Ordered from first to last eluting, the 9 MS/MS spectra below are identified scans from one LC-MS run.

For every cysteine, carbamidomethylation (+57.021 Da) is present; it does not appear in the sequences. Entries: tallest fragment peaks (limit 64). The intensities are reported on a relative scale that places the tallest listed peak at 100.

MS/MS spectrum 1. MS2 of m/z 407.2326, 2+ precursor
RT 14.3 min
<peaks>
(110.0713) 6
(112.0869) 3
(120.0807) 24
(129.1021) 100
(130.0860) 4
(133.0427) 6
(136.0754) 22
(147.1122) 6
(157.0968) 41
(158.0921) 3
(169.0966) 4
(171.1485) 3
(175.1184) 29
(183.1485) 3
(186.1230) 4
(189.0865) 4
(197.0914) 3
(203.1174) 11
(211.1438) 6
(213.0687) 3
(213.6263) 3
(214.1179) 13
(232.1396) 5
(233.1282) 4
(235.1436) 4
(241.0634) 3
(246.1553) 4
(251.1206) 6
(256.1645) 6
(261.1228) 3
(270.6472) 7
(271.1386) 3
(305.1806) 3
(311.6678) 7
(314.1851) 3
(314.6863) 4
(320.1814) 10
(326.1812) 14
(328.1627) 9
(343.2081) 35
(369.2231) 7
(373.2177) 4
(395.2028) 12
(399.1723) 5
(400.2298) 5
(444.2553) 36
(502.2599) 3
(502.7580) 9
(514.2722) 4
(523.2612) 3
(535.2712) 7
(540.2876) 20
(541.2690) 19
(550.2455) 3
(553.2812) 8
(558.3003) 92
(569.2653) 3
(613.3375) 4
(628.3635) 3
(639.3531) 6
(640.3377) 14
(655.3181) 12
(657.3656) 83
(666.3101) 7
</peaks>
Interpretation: GVVNTPAR
Confidence: 99%
Also possible: none
PTMs: none
Matched intensity: 67%
Order not shown by the fragments: G1-V2
Assigned peaks:
112.09 → immonium R-NH3
129.10 → a2
157.10 → b2
158.09 → y1-NH3
169.10 → internal PA
175.12 → y1
213.63 → y4-H2O++
214.12 → y4-NH3++
246.16 → y2
256.16 → b3
270.65 → y5-H2O++
271.14 → y5-NH3++
320.18 → y6-H2O++
326.18 → y3-NH3
343.21 → y3
444.26 → y4
540.29 → y5-H2O
541.27 → y5-NH3
558.30 → y5
640.34 → y6-NH3
657.37 → y6

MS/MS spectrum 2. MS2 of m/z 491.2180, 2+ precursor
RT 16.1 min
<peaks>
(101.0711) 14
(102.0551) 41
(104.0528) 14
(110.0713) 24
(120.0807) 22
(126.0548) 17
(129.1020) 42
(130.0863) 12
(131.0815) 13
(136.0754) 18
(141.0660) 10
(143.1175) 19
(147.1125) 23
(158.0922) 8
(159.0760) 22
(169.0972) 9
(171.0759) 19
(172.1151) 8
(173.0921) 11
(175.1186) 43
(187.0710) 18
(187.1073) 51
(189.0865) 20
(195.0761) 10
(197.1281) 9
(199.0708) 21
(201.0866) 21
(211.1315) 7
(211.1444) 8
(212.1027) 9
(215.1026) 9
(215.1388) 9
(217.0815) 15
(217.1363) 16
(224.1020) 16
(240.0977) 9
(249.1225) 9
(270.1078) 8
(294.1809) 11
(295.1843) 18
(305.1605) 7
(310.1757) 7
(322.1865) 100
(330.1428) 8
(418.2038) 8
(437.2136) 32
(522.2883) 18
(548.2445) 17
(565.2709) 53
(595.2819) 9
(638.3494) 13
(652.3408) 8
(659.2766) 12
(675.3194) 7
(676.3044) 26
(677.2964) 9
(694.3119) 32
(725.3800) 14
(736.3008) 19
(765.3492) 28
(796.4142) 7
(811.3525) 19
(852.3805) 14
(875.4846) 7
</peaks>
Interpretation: ESAEQDFR
Confidence: 99%
Also possible: none
PTMs: none
Matched intensity: 50%
Order not shown by the fragments: none
Assigned peaks:
101.07 → immonium Q
102.06 → a1
120.08 → immonium F
131.08 → internal SA-CO
141.07 → internal SA-H2O
158.09 → y1-NH3
159.08 → internal SA
173.09 → internal AE-CO
175.12 → y1
189.09 → a2
199.07 → b2-H2O
201.09 → internal AE
217.08 → b2
270.11 → b3-H2O
305.16 → y2-NH3
322.19 → y2
437.21 → y3
548.24 → y4-NH3
565.27 → y4
676.30 → y5-H2O
694.31 → y5
765.35 → y6
852.38 → y7

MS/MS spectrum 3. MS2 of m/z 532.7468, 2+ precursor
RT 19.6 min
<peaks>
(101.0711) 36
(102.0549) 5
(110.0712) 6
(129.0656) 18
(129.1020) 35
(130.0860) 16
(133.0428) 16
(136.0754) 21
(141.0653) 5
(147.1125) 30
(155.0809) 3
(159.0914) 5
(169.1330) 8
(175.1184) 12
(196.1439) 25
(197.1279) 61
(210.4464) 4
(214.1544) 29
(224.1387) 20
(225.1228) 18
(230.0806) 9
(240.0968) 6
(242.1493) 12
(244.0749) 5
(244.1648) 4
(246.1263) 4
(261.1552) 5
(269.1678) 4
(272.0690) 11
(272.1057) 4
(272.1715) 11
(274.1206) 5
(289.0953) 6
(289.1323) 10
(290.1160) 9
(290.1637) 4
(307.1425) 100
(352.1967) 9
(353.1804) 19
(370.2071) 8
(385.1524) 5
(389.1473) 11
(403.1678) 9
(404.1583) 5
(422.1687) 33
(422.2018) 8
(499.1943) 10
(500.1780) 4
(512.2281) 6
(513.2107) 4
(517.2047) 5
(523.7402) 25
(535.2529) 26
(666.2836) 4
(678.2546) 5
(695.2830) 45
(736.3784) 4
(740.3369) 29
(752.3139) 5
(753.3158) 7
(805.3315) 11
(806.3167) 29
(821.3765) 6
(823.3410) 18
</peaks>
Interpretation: QLQCLDCK
Confidence: 99%
Also possible: none
PTMs: only the fixed ones
Matched intensity: 69%
Order not shown by the fragments: Q1-L2
Assigned peaks:
101.07 → a1
129.10 → y1-H2O
130.09 → y1-NH3
133.04 → immonium C(cam)
147.11 → y1
214.15 → a2
224.14 → b2-H2O
225.12 → b2-NH3
242.15 → b2
246.13 → internal CL-CO
274.12 → internal CL
289.10 → internal QC
289.13 → y2-H2O
290.12 → y2-NH3
307.14 → y2
352.20 → b3-H2O
353.18 → b3-NH3
370.21 → b3
389.15 → internal CLD
403.17 → y6-H2O++
404.16 → y3-H2O
422.17 → y3
512.23 → b4-H2O
513.21 → b4-NH3
517.20 → internal QCLD
523.74 → parent-H2O++
535.25 → y4
678.25 → y5-NH3
695.28 → y5
740.34 → b6-H2O
805.33 → y6-H2O
806.32 → y6-NH3
823.34 → y6

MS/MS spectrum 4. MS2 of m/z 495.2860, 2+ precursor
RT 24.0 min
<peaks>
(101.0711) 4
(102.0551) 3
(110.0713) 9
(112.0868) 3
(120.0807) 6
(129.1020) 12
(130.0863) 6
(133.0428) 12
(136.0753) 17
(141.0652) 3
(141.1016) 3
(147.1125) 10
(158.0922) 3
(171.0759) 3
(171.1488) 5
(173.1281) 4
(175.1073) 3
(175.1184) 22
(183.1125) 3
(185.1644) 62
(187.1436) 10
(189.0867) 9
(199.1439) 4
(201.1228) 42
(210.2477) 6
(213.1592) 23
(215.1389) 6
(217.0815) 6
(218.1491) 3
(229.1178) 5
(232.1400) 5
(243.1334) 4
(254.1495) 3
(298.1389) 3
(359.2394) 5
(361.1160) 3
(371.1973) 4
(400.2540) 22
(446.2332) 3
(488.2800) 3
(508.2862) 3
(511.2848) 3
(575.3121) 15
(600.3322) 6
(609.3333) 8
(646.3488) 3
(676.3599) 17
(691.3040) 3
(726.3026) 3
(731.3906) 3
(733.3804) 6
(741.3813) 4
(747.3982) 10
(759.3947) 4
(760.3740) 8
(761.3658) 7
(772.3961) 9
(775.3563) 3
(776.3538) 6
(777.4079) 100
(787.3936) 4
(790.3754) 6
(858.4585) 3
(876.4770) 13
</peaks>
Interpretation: IVTTSEALR
Confidence: 99%
Also possible: none
PTMs: none
Matched intensity: 58%
Order not shown by the fragments: A7-L8
Assigned peaks:
102.06 → immonium E
112.09 → immonium R-NH3
158.09 → y1-NH3
171.08 → internal TS-H2O
173.13 → internal VT-CO
175.12 → y1
183.11 → internal VT-H2O
185.16 → a2
189.09 → internal TS
201.12 → internal VT
213.16 → b2
217.08 → internal SE
359.24 → y3
488.28 → y4
575.31 → y5
676.36 → y6
759.39 → y7-H2O
760.37 → y7-NH3
777.41 → y7
858.46 → y8-H2O
876.48 → y8

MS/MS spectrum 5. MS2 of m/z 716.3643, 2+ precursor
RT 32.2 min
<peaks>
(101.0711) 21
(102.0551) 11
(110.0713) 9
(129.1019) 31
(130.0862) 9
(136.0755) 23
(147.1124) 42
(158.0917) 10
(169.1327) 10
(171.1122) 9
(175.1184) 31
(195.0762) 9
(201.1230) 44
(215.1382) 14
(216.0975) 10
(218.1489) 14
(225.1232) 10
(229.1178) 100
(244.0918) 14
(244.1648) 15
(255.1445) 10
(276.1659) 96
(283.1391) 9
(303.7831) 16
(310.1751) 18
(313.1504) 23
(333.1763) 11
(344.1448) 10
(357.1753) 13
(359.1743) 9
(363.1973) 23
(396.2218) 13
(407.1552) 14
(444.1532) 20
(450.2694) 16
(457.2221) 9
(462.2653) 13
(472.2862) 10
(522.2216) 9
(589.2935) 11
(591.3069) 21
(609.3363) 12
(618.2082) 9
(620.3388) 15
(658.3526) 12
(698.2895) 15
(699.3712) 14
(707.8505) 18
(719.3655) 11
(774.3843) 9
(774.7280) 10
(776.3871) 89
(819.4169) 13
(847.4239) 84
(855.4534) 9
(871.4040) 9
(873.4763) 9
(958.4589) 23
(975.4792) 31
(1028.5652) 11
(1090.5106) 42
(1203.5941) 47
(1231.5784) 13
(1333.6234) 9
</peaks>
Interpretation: VELDQAGQEVTSR
Confidence: 90%
Also possible: none
PTMs: none
Matched intensity: 48%
Order not shown by the fragments: V1-E2, T11-S12
Assigned peaks:
101.07 → immonium Q
102.06 → immonium E
158.09 → y1-NH3
175.12 → y1
201.12 → a2
216.10 → internal DQ-CO
229.12 → b2
244.09 → internal DQ
357.18 → internal LDQ
363.20 → y3
462.27 → y4
591.31 → y5
719.37 → y6
776.39 → y7
847.42 → y8
958.46 → y9-NH3
975.48 → y9
1090.51 → y10
1203.59 → y11

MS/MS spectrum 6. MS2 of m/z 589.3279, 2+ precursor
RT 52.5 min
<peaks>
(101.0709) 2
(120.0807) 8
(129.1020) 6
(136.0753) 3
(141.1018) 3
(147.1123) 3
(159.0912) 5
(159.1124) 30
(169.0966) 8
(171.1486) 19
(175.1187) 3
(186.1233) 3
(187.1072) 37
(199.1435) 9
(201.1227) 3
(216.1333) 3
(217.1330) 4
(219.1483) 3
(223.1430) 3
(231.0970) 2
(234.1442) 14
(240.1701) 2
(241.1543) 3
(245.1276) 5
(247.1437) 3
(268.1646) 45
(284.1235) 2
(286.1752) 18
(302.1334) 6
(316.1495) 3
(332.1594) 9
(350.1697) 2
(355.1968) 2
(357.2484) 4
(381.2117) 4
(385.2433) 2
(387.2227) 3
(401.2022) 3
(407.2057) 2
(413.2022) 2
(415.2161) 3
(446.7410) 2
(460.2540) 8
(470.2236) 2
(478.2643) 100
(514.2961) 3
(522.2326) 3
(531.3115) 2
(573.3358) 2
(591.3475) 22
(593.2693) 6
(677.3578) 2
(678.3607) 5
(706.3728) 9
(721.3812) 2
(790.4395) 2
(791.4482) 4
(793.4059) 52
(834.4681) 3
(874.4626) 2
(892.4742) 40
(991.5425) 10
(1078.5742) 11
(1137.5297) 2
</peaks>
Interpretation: VSVVSDIPFSK
Confidence: 99%
Also possible: none
PTMs: none
Matched intensity: 86%
Order not shown by the fragments: none
Assigned peaks:
120.08 → immonium F
129.10 → y1-H2O
147.11 → y1
159.11 → a2
169.10 → b2-H2O
171.15 → internal VV-CO
187.11 → b2
199.14 → internal VV
216.13 → y2-H2O
217.13 → internal PF-CO
234.14 → y2
245.13 → internal PF
268.16 → b3-H2O
284.12 → internal VSD-H2O
286.18 → b3
302.13 → internal VSD
316.15 → internal SDI
332.16 → internal PFS
357.25 → a4
381.21 → y3
385.24 → b4
401.20 → internal VVSD
413.20 → internal SDIP
415.22 → internal VSDI
446.74 → y8++
460.25 → y4-H2O
478.26 → y4
573.34 → y5-H2O
591.35 → y5
706.37 → y6
793.41 → y7
874.46 → y8-H2O
892.47 → y8
991.54 → y9
1078.57 → y10

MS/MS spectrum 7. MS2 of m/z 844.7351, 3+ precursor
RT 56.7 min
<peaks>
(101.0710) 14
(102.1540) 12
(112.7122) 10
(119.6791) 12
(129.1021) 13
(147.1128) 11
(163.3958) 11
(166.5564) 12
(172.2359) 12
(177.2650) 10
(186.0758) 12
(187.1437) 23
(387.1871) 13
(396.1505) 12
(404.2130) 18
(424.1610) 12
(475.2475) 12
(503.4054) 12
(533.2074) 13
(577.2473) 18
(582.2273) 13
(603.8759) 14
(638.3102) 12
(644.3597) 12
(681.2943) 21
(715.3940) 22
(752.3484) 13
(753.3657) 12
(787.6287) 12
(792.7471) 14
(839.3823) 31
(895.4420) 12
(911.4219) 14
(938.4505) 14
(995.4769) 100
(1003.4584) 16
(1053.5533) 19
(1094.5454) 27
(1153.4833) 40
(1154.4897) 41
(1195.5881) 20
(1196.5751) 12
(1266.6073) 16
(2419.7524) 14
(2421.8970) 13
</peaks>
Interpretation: EHEWVSVDNGIATVGVSNYAQEK
Confidence: 99%
Also possible: none
PTMs: none
Matched intensity: 58%
Order not shown by the fragments: E1-E3, S6-G10, Q21-E22
Assigned peaks:
101.07 → immonium Q
129.10 → y1-H2O
147.11 → y1
387.19 → y3-NH3
396.15 → b3
404.21 → y3
475.25 → y4
577.25 → b10++
582.23 → b4
638.31 → y5
681.29 → b5
752.35 → y6
839.38 → y7
938.45 → y8
995.48 → y9
1094.55 → y10
1153.48 → b10
1154.49 → b10 iso1
1195.59 → y11
1266.61 → y12

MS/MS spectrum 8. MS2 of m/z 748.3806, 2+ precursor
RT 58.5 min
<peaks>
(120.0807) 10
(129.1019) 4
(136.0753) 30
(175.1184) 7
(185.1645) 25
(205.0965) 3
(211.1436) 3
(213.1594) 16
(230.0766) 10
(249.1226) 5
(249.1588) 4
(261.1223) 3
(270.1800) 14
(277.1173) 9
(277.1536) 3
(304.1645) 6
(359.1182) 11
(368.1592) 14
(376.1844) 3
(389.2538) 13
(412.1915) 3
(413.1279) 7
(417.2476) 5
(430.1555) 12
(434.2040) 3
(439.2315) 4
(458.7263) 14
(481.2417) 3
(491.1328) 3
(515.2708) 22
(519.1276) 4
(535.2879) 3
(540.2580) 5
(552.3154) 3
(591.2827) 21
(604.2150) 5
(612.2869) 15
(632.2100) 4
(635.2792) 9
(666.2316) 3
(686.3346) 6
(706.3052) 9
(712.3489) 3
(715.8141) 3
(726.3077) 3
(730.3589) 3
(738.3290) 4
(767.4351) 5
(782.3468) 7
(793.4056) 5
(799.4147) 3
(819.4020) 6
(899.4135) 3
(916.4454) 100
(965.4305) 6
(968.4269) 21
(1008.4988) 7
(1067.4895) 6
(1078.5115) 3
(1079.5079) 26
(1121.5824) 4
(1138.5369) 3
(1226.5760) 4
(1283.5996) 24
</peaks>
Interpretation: LVGFYPLDSNTGGR
Confidence: 99%
Also possible: none
PTMs: none
Matched intensity: 58%
Order not shown by the fragments: L1-V2, P6-L7, S9-G13
Assigned peaks:
120.08 → immonium F
136.08 → immonium Y
175.12 → y1
185.16 → a2
205.10 → internal GF
211.14 → internal PL
213.16 → b2
261.12 → internal YP
270.18 → b3
304.16 → internal VGF
368.16 → internal GFY
389.25 → a4
417.25 → b4
458.73 → y9++
540.26 → y10++
591.28 → y6
706.31 → y7
899.41 → y9-NH3
916.45 → y9
1079.51 → y10
1226.58 → y11
1283.60 → y12

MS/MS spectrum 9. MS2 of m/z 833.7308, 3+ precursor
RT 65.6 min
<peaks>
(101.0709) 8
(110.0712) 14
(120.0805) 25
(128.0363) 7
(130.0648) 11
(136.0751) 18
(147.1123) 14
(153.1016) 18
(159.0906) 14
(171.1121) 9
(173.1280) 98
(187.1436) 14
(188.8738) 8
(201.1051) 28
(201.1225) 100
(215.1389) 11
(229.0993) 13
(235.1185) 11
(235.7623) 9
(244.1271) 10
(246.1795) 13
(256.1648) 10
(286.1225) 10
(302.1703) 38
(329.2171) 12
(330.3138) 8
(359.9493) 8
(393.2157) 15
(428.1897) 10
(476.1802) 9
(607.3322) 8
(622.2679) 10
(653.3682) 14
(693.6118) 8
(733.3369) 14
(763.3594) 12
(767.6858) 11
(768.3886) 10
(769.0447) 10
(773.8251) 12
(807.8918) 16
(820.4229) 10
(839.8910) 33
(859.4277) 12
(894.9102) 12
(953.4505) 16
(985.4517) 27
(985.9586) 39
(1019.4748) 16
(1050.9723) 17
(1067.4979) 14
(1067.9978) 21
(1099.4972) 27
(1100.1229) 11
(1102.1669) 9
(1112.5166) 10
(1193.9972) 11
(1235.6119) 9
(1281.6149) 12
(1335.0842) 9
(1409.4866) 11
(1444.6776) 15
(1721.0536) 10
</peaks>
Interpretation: SITPM[+15.9949]GAFPHYGNVNEDFIM[+15.9949]VK
Confidence: 98%
Also possible: none
PTMs: oxidation on M5 and oxidation on M20
Matched intensity: 55%
Order not shown by the fragments: S1-I2, M5-F8, P9-H10, G12-E16, F18-I19
Assigned peaks:
110.07 → immonium H
120.08 → immonium F
136.08 → immonium Y
147.11 → y1
173.13 → a2
187.14 → internal IT-CO
201.12 → b2
215.14 → internal IT
235.12 → internal PH
246.18 → y2
302.17 → b3
329.22 → y3-CH4SO
393.22 → y3
653.37 → y5
733.34 → y19+++
768.39 → y6
807.89 → y14-CH4SO++
839.89 → y14++
1050.97 → y18++
1067.50 → y19-CH4SO++
1068.00 → y19-CH4SO++ iso1
1099.50 → y19++
1281.61 → y11
1444.68 → y12

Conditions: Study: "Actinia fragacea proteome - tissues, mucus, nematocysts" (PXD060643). Species: Actinia fragacea. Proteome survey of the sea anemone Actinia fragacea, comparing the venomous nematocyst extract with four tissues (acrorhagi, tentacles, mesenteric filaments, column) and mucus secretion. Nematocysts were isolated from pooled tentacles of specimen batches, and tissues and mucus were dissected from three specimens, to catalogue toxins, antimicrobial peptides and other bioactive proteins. Conditions of this sample: material: nematocysts; extract: SDT buffer protein extract, trypsin digest. For digestion, trypsin was used. These spectra were measured on Q Exactive HF.